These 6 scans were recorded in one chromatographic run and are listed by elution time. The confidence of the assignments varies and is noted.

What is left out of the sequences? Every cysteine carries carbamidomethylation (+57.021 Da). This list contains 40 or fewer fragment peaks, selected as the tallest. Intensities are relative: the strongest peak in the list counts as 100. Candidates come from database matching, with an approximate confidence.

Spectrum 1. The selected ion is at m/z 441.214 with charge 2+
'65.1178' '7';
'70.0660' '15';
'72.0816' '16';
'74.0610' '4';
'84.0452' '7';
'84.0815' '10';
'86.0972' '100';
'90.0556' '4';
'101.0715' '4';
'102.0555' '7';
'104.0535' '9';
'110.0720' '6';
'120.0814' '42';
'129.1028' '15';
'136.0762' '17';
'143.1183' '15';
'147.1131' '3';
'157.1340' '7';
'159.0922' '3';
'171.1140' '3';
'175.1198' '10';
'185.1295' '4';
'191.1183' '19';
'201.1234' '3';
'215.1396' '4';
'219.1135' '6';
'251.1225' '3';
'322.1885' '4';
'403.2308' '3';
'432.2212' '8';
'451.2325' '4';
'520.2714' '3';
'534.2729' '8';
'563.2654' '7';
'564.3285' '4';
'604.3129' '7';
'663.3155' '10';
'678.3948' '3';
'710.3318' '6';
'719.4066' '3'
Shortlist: {"AFEMIDR": 0.55}
Annotation: immonium E-H2O at 84.05, immonium L/I at 86.10, immonium E at 102.06, immonium M at 104.05, immonium F at 120.08, y1 at 175.12, a2 at 191.12, b2 at 219.11, y3 at 403.23, y4 at 534.27, y5 at 663.32

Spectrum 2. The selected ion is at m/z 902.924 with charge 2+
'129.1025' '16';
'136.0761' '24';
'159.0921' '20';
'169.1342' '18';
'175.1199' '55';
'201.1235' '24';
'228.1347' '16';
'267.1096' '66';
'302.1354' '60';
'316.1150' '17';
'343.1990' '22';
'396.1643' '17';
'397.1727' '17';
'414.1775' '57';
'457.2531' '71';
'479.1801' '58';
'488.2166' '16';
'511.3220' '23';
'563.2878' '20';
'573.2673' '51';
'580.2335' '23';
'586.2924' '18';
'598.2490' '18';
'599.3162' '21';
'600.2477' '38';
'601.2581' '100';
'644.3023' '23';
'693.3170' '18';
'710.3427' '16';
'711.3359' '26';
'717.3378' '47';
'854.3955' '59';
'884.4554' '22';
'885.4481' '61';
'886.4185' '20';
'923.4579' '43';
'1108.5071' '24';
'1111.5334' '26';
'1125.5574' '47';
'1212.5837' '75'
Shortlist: {"YGEEITGSIHMEPNAR with an M+1 precursor": 0.99}
Calculated monoisotopic mass: 1802.8257 Da; Matched intensity: 34%
Annotation: immonium Y at 136.08, y1 at 175.12, internal-GEE at 316.12, y4 at 457.25, b4 at 479.18, y5 at 586.29, b6 at 693.32, y6 at 717.34, y7 at 854.40, y10 at 1111.53, y11 at 1212.58

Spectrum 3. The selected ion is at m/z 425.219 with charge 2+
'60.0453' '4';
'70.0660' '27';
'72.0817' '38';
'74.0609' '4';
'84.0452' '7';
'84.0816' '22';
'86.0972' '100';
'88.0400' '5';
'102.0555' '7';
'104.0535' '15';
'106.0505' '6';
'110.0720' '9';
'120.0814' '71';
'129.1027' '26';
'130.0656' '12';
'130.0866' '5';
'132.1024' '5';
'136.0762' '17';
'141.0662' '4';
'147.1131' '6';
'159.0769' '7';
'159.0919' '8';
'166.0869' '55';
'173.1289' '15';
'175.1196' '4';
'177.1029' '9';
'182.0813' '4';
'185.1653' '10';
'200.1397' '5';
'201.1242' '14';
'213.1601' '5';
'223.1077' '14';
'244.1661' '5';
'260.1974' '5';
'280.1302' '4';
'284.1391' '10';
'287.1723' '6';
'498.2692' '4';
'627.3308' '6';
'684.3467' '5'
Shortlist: {"KASPWGGF": 0.98}
Calculated monoisotopic mass: 848.4181 Da; Matched intensity: 39%
Annotation: immonium S at 60.05, immonium P at 70.07, immonium K-NH3 at 84.08, immonium F at 120.08, immonium W at 159.09, y1 at 166.09, b2 at 200.14, y2 at 223.11, y3 at 280.13, b3 at 287.17, b6 at 627.33, b7 at 684.35

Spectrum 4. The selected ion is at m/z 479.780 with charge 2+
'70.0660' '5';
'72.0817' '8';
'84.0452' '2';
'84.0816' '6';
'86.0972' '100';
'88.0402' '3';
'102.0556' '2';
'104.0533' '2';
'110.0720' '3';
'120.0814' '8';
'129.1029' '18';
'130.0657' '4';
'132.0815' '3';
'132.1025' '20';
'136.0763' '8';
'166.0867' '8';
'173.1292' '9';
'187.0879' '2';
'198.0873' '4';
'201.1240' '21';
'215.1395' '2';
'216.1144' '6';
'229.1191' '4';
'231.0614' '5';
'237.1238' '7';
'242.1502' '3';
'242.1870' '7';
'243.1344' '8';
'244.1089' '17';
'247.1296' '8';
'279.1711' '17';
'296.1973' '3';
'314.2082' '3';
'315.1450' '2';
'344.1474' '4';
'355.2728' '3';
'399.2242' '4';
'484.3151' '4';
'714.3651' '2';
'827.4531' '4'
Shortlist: none found

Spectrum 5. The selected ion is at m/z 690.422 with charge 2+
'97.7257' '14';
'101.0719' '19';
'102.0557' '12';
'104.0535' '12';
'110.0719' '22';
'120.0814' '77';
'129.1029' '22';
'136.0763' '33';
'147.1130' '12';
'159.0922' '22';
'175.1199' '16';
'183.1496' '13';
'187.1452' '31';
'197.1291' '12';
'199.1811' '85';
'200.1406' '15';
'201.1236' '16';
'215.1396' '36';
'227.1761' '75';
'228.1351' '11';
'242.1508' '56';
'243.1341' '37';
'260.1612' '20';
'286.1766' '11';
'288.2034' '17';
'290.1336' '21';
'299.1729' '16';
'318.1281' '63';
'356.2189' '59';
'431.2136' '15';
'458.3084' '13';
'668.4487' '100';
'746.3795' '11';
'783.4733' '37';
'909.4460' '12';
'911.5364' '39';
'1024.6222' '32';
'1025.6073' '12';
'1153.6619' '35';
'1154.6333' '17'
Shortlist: {"LLELQDPIGILR": 0.99}
Calculated monoisotopic mass: 1378.8184 Da; Matched intensity: 57%
Annotation: immonium Q at 101.07, immonium E at 102.06, y1 at 175.12, a2 at 199.18, internal-LE-CO at 215.14, b2 at 227.18, internal-LQ at 242.15, internal-LE at 243.13, y2 at 288.20, b3 at 356.22, y4 at 458.31, y6 at 668.45, y7 at 783.47, y8 at 911.54, y9 at 1024.62, y10 at 1153.66

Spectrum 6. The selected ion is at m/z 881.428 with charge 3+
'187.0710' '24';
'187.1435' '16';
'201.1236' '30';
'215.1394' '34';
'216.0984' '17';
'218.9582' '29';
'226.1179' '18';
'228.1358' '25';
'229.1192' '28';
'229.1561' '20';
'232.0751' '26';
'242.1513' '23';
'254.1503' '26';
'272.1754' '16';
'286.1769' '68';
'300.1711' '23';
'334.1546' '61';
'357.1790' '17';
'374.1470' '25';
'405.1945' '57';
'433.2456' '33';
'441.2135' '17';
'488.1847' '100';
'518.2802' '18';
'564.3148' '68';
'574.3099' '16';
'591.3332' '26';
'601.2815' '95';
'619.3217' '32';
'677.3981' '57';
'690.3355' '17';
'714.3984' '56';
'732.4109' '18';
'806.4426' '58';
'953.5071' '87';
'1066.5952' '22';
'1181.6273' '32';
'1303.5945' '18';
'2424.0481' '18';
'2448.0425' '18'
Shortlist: {"VEGDGSISVSGEAN(+0.98)SADLFEIFLER": 0.75, "VEGDGSISVSGEANSADLFEIFLER with an M+1 precursor": 0.15}
The extra dalton could be deamidation or an isotope peak.
Annotation for the leading candidate: a2 at 201.12, b2 at 229.12, y4 at 564.31, y5 at 677.40, y6 at 806.44, y7 at 953.51, y8 at 1066.60, y9 at 1181.63

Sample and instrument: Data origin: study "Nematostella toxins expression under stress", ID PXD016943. Source species: Nematostella vectensis. The study asks how abiotic stress affects venom (toxin) production in the sea anemone Nematostella vectensis from populations along a latitudinal cline. For proteomics, female polyps from a Massachusetts and a North Carolina population were exposed to a combined stress (heat, salinity, UV) or kept at control conditions, and their proteomes were compared by label-free quantification, with control and stress samples run in pairs and technical triplicates. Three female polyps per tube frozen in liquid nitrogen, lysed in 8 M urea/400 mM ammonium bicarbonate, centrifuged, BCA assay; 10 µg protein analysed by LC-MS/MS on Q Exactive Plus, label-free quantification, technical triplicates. Experimental condition: material: whole polyps (3 females pooled); strain: North Carolina population; treatment: control (20 °C, normal conditions). Cleavage enzyme: trypsin. The method of fragmentation was HCD.